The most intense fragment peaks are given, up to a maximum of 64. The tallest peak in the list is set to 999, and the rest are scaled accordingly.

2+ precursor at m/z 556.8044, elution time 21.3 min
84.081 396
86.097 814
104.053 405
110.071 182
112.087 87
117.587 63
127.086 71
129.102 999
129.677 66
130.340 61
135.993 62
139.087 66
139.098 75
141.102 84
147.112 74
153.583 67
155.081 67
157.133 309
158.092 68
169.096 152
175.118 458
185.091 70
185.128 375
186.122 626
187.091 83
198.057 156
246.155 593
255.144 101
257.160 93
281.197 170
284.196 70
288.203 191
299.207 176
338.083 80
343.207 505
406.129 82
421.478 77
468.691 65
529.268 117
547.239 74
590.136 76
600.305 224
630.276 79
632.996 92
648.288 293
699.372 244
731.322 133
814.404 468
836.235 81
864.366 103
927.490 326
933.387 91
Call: GKIDVAADAPR
Reliability: 0.99
Mods: none | Formula: C47H81N15O16 | Calculated monoisotopic mass: 1111.5986 Da | Precursor error: -3.9 ppm | Intensity explained: 48% | Bonds covered: 7 of 10 | Protein: Leucine--tRNA ligase (leuS, A0A0K2GJ43) | Protein positions: 766-776 | Protein's organism: Nitrospira moscoviensis | Residues whose order the peaks leave open: G1-K2, A7-D8, A9-P10
Fragment ions:
84.08: immonium K-NH3
86.10: immonium L/I
112.09: immonium R-NH3
158.09: y1-NH3
169.10: b2-NH3
175.12: y1
186.12: b2
255.14: y2-NH3
257.16: b5^2
281.20: b3-H2O
299.21: b3
343.21: y3
529.27: y5
600.31: y6
699.37: y7
814.40: y8
927.49: y9

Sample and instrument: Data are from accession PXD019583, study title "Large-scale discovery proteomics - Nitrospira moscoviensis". Derived from Nitrospira moscoviensis. Conditions of this sample: run type: fraction series; strain: M-1; genome: NZ_CP011801.1; material: cells; medium: NOB mineral salts medium with nitrite; setting: membrane bioreactor, steady state; extract: soluble protein fraction, high pH reversed-phase fractionated; fraction: high pH fraction 2. enzyme=trypsin. Spectrometer: Q Exactive.